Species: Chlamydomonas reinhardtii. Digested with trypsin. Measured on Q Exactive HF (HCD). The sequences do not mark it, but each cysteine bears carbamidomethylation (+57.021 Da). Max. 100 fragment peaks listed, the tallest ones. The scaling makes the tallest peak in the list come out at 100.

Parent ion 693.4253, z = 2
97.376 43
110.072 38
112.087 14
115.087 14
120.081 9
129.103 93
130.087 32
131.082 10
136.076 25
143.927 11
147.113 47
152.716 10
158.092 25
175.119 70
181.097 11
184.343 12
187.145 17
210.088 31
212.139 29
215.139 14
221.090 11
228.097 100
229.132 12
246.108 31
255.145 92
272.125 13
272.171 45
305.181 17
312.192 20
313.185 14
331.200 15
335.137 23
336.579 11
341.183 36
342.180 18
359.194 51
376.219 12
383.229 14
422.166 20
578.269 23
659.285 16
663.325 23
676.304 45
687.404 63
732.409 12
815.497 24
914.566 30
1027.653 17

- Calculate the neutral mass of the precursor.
  1384.836 Da, where the mass equals 2 times (m/z − 1.00728).

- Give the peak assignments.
  129.103 [y1-H2O], 130.087 [y1-NH3], 147.113 [y1], 228.097 [b3-H2O], 246.108 [b3], 305.181 [y3], 312.192 [internal PTI], 331.200 [a4], 341.183 [b4-H2O], 359.194 [b4], 376.219 [y4], 383.229 [internal PTIA], 687.404 [y7], 815.497 [y8], 914.566 [y9], 1027.653 [y10]

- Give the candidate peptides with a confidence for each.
  GSTLIVKPTIASAK
Assignment confidence: 0.99

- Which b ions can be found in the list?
  b3 and b4.

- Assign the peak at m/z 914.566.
  The m/z 914.566 peak is y9, meaning the last 9 residues (VKPTIASAK), charge 1+.

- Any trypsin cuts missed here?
  No, none.

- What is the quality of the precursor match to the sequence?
  Calc. m/z 693.4218, error +5.1 ppm.